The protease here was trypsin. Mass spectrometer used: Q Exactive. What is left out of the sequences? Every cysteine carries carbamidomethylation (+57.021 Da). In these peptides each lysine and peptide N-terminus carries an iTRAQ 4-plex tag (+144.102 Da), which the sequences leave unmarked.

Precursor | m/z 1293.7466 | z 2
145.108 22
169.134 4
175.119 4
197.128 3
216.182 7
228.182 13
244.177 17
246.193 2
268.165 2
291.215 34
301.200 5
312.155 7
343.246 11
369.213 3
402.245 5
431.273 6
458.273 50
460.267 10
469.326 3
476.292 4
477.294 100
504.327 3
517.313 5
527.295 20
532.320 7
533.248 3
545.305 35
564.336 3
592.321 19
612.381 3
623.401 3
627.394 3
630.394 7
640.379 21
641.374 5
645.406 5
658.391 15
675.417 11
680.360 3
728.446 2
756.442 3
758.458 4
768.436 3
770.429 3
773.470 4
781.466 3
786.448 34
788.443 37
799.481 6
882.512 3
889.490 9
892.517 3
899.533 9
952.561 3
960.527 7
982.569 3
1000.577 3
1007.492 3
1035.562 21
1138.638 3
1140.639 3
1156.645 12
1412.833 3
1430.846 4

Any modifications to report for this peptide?
Modifications to report: none.

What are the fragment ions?
291.22: y1 +K
477.29: y2 +W
592.32: y3 +D
788.44: y5 +PV
889.49: y6 +T
960.53: y7 +A
1156.65: y9 +PV
244.18: b1 +V
343.25: b2 +V
458.27: b3 +D
545.31: b4 +S
658.39: b5 +L
786.45: b6 +Q
899.53: b7 +L
1000.58: b8 +T
1430.85: b11 +GTK
460.27: y2-17
770.43: y5-18
1138.64: y9-18
756.44: y11-18(2+)
892.52: y14-17(2+)
527.30: b4-18
640.38: b5-18
768.44: b6-18
882.51: b7-17
982.57: b8-18
1140.64: b10-18
1412.83: b11-18
216.18: a1
517.31: a4
630.39: a5
758.46: a6
169.13: internal PV-28
197.13: internal PV
268.17: internal PVA
312.16: internal PVD
369.21: internal PVAT
431.27: internal GTK
469.33: internal KPV
532.32: internal TGTK
145.11: cleaved tag

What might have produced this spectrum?
VVDSLQLTGTKPVATPVDWK
Match probability: 99%

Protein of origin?
Peroxiredoxin-6 (Prdx6, O08709), residues 163 to 182.

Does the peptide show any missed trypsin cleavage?
Zero missed sites.